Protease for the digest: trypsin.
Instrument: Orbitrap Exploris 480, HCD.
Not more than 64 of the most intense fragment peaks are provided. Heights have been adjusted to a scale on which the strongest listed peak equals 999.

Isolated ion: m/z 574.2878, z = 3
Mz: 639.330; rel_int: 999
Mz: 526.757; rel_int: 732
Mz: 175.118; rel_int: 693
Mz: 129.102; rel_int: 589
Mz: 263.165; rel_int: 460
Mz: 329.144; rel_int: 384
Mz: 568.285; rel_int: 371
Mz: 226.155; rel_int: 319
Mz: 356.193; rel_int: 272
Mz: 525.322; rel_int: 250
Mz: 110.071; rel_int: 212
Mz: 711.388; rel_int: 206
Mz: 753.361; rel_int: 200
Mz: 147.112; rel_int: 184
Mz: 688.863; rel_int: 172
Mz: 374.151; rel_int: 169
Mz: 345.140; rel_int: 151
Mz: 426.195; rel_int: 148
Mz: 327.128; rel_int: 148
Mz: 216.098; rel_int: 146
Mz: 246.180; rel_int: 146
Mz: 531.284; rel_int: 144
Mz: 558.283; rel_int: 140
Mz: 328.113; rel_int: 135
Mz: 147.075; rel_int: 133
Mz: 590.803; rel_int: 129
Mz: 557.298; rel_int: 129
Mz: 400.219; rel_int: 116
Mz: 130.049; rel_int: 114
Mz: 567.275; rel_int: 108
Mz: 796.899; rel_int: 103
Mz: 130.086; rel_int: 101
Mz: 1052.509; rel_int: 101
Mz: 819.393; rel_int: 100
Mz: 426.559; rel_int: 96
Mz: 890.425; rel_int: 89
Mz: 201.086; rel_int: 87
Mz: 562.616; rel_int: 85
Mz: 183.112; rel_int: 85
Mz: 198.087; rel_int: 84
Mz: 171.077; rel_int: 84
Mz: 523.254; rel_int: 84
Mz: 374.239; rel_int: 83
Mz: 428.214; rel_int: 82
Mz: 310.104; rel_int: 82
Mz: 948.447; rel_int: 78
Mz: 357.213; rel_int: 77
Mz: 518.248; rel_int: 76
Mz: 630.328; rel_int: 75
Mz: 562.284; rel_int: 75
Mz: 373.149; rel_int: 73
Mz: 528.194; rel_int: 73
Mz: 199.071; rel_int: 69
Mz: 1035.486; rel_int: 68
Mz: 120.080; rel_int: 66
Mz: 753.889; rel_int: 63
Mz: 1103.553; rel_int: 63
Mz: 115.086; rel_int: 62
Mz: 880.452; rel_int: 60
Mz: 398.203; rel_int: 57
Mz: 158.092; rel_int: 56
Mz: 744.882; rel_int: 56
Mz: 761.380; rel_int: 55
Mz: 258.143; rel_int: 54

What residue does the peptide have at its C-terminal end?
That is arginine (R).

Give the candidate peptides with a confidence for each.
QSEVPKPEDGEPPRR
Confidence: 0.99

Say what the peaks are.
y1-NH3 158.092, y1 175.118, b2-H2O 198.087, b2-NH3 199.071, b2 216.098, int(PK) 226.155, y4^2+ 263.165, b3-H2O 327.128, b3-NH3 328.113, b3 345.140, y6^2+ 356.193, b4-H2O 426.195, y9-NH3^2+ 518.248, y4 525.322, y9^2+ 526.757, int(PEDGE) 528.194, int(PKPED) 567.275, precursor-H2O^3+ 568.285, y10^2+ 590.803, y11-H2O^2+ 630.328, y11^2+ 639.330, y12^2+ 688.863, y6 711.388, y14^2+ 796.899, y9-NH3 1035.486, y9 1052.509

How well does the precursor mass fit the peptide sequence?
The calculated m/z is 574.2919, so the error is -7.2 ppm.